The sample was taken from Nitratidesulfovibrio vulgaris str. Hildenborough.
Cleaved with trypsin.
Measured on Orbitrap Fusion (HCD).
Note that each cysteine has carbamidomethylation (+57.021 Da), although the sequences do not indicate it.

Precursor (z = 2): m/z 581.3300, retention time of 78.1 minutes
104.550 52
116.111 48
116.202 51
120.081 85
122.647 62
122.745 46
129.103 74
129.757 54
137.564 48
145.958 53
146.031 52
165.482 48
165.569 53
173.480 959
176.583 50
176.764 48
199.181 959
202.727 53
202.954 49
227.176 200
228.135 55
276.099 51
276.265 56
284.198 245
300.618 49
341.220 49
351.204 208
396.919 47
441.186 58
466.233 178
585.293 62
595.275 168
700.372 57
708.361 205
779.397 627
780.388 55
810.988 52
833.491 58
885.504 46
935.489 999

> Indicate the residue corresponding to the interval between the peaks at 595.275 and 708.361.
It works out to 113.086, which fits leucine or isoleucine (L/I) (residue mass 113.084).

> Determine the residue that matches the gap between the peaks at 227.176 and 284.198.
Observed 57.022, residue mass 57.021, matched to glycine (G).

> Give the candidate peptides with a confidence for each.
LIGVAIEDFGK - 99%

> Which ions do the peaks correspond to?
imm(F) 120.081
y1-H2O 129.103
a2 199.181
b2 227.176
int GVA 228.135
b3 284.198
int IGVA 341.220
y3 351.204
y4 466.233
y5 595.275
y6 708.361
y7 779.397
y9 935.489

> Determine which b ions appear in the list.
b2 and b3.

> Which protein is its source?
Ion-translocating oxidoreductase complex subunit G (rnfG, Q727R1), residues 83 to 93.